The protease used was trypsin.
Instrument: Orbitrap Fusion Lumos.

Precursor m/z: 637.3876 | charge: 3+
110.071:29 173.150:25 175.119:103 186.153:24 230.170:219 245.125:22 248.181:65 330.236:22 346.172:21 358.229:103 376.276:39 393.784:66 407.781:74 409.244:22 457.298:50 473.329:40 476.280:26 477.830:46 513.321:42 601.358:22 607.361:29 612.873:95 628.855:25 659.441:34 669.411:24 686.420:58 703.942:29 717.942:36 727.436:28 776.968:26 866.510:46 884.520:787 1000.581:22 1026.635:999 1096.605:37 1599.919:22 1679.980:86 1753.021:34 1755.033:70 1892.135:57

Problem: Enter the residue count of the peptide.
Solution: The peptide has 13 residues.

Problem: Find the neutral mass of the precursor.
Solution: Multiplying (m/z − 1.00728) by 3 gives a neutral mass of 1909.141 Da.

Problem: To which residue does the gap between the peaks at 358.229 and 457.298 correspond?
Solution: The step is 99.069; valine (V) has residue mass 99.068 and matches it.

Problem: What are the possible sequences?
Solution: (tmt)-QVK(tmt)PDPTPLLTSR (prob. 99%)

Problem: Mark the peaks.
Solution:
y1 +R 175.12
y4 +LTS 476.28
y6 +PL 686.42
y8 +PT 884.52
y10 +PD 1096.61
y11²⁺ +K(tmt) 727.44
y12²⁺ +V 776.97
b1 +(tmt)-Q 358.23
b2 +V 457.30
b3²⁺ +K(tmt) 407.78
b5 +PD 1026.64
b7²⁺ +PT 612.87
b9²⁺ +PL 717.94
y2-NH3 245.13
y3-NH3 346.17
y8-H2O 866.51
a1 330.24
internal-PTPL 409.24
internal-VK(tmt)PD 669.41
tag ion 230.17

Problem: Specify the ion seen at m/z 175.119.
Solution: The ion y1 accounts for m/z 175.119: the last residue (R), charge 1+.

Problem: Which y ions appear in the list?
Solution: y1, y4, y6, y8, y10, y11 and y12.